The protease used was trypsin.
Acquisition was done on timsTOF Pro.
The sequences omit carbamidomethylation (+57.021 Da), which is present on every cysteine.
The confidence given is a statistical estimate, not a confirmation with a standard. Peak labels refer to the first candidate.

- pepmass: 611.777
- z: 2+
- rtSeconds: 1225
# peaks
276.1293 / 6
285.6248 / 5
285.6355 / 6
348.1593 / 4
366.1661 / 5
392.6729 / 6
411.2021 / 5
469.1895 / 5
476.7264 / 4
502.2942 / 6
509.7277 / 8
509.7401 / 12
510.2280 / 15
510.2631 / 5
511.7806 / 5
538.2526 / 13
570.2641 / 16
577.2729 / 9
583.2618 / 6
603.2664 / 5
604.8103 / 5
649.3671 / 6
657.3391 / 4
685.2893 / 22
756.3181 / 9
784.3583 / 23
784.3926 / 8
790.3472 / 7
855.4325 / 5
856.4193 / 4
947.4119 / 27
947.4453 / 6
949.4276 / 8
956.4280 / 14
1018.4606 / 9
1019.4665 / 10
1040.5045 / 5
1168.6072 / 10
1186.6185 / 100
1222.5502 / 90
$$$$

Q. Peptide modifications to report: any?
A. No modifications to list.

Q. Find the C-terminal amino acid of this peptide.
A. E (glutamate).

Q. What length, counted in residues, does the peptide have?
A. Residue count: 10.

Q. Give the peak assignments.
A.
570.2641 → y4
685.2893 → y5
784.3583 → y6
947.4119 → y7
1018.4606 → y8
509.7277 → y8^2
583.2618 → y9^2
276.1293 → b3
790.3472 → b7
538.2526 → b9^2
603.2664 → precursor-NH3^2
1222.5502 → precursor
1019.4665 → y8+i

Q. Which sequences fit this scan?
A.
#1 GFAYVDHERE	0.99